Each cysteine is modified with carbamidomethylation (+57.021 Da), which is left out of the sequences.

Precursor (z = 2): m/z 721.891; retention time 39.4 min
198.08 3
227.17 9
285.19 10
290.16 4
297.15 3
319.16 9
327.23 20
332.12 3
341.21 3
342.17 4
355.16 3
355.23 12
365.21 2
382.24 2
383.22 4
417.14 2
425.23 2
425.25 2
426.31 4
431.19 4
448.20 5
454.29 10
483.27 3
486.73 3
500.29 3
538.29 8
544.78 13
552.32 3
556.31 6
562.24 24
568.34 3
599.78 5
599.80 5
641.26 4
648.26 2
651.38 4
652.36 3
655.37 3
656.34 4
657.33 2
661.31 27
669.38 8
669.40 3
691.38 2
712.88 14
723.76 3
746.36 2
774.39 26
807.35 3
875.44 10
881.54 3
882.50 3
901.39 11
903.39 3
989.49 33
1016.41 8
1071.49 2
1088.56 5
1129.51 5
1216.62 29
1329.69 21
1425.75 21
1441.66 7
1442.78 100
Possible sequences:
- IIGAVNTIVNEDGK [secure, 99%]
Explained intensity: 67%
Ions assigned:
1442.78: p
989.49: y_9
1216.62: y_12
661.31: y_6
774.39: y_7
562.24: y_5
1329.69: y_13
712.88: p-H2O++
544.78: y_10++
355.23: b_4
454.29: b_5
875.44: y_8
319.16: y_3
669.38: b_7
1088.56: y_10
448.20: y_4
599.80: y_12-H2O++
656.34: y_13-H2O++
426.31: a_5
651.38: b_7-H2O
341.21: int. IGAV
568.34: b_6
881.54: b_9
486.73: y_9-NH3++
652.36: b_7-NH3

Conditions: For digestion, trypsin was used.